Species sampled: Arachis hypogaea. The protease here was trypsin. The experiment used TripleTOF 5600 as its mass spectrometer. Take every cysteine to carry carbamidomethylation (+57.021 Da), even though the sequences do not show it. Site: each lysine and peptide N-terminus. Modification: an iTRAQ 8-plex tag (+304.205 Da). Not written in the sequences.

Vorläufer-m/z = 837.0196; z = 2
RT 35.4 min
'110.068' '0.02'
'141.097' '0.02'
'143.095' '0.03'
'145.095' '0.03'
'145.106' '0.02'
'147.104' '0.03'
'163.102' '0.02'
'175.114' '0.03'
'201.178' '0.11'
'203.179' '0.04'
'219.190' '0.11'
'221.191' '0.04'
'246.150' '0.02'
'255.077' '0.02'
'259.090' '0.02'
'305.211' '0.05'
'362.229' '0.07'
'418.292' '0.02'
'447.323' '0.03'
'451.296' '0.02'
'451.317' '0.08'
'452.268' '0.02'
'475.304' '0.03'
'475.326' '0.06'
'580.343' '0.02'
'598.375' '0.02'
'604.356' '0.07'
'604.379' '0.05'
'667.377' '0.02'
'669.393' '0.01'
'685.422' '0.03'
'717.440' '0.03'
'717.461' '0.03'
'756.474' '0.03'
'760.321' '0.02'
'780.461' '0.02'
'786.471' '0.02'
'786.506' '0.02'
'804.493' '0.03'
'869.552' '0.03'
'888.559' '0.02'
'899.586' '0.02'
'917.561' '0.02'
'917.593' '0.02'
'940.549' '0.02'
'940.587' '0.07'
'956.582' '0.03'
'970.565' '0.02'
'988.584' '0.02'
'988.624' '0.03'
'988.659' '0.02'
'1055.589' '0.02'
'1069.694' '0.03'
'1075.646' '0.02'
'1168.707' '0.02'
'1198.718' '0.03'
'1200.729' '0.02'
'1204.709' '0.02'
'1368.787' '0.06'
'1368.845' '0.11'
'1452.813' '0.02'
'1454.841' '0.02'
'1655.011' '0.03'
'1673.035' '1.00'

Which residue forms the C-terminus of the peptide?
Lysine, written K.

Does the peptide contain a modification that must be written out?
No, none.

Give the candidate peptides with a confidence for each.
GIELSLASFK, near certain

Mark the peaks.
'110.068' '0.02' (unknown)
'141.097' '0.02' (unknown)
'143.095' '0.03' (unknown)
'145.095' '0.03' (unknown)
'145.106' '0.02' (unknown)
'147.104' '0.03' (unknown)
'163.102' '0.02' (unknown)
'175.114' '0.03' (unknown)
'201.178' '0.11' (unknown)
'203.179' '0.04' (unknown)
'219.190' '0.11' (unknown)
'221.191' '0.04' (unknown)
'246.150' '0.02' (unknown)
'255.077' '0.02' (unknown)
'259.090' '0.02' (unknown)
'305.211' '0.05' (tag ion)
'362.229' '0.07' (b1)
'418.292' '0.02' (unknown)
'447.323' '0.03' (a2)
'451.296' '0.02' (unknown)
'451.317' '0.08' (y1)
'452.268' '0.02' (unknown)
'475.304' '0.03' (unknown)
'475.326' '0.06' (b2)
'580.343' '0.02' (unknown)
'598.375' '0.02' (y2)
'604.356' '0.07' (b3)
'604.379' '0.05' (unknown)
'667.377' '0.02' (unknown)
'669.393' '0.01' (unknown)
'685.422' '0.03' (y3)
'717.440' '0.03' (b4)
'717.461' '0.03' (unknown)
'756.474' '0.03' (unknown)
'760.321' '0.02' (unknown)
'780.461' '0.02' (unknown)
'786.471' '0.02' (b5-18)
'786.506' '0.02' (unknown)
'804.493' '0.03' (unknown)
'869.552' '0.03' (y5)
'888.559' '0.02' (unknown)
'899.586' '0.02' (unknown)
'917.561' '0.02' (b6)
'917.593' '0.02' (unknown)
'940.549' '0.02' (unknown)
'940.587' '0.07' (unknown)
'956.582' '0.03' (y6)
'970.565' '0.02' (unknown)
'988.584' '0.02' (b7)
'988.624' '0.03' (unknown)
'988.659' '0.02' (unknown)
'1055.589' '0.02' (unknown)
'1069.694' '0.03' (unknown)
'1075.646' '0.02' (b8)
'1168.707' '0.02' (unknown)
'1198.718' '0.03' (y8)
'1200.729' '0.02' (unknown)
'1204.709' '0.02' (b9-18)
'1368.787' '0.06' (unknown)
'1368.845' '0.11' (unknown)
'1452.813' '0.02' (unknown)
'1454.841' '0.02' (unknown)
'1655.011' '0.03' (unknown)
'1673.035' '1.00' (unknown)

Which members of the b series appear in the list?
b1, b2, b3, b4, b6, b7 and b8.

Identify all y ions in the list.
y1, y2, y3, y5, y6 and y8.